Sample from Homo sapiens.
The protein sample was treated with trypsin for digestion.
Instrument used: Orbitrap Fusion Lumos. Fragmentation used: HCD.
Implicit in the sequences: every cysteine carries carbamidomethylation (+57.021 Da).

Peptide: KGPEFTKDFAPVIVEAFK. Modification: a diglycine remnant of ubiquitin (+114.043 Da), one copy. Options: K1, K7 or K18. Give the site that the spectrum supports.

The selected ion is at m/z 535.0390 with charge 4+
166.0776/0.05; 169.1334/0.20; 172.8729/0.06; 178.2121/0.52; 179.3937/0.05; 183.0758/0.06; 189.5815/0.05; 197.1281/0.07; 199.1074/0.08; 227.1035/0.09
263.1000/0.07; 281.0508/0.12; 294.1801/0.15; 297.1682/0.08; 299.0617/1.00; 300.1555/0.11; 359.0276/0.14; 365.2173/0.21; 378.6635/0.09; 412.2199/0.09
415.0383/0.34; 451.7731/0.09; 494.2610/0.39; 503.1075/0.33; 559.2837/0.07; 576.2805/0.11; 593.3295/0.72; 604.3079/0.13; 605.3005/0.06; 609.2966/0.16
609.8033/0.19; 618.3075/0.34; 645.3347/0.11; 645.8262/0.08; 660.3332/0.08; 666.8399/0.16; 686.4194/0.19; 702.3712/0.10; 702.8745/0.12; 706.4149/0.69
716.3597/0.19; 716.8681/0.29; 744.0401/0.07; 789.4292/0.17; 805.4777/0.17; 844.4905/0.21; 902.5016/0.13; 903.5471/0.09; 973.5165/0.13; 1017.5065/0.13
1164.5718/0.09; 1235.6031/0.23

b4 at 412.2199, b5 at 559.2837 and b6 at 660.3332 can be matched with the modification on K7, but not with it on K1. The ions y4 at 494.2610, y5 at 593.3295 and y6 at 706.4149 fit K7 and not K18. K7 bears the modification, and the peptide is KGPEFTK[GG]DFAPVIVEAFK.

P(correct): 99%
Peak assignments: {"PV-28 internal": 169.1334, "PV internal": 197.1281, "PE-28 internal": 199.1074, "PE internal": 227.1035, "y2": 294.1801, "y5^2+": 297.1682, "VEA internal": 300.1555, "y3": 365.2173, "b4": 412.2199, "y8^2+": 451.7731, "y4": 494.2610, "b5": 559.2837, "K[GG]DFA internal": 576.2805, "y5": 593.3295, "b10-18^2+": 609.2966, "b10-17^2+": 609.8033, "b10^2+": 618.3075, "b6": 660.3332, "b11^2+": 666.8399, "y6": 706.4149, "b12^2+": 716.3597, "y7": 805.4777, "b8": 1017.5065, "b9": 1164.5718, "b10": 1235.6031}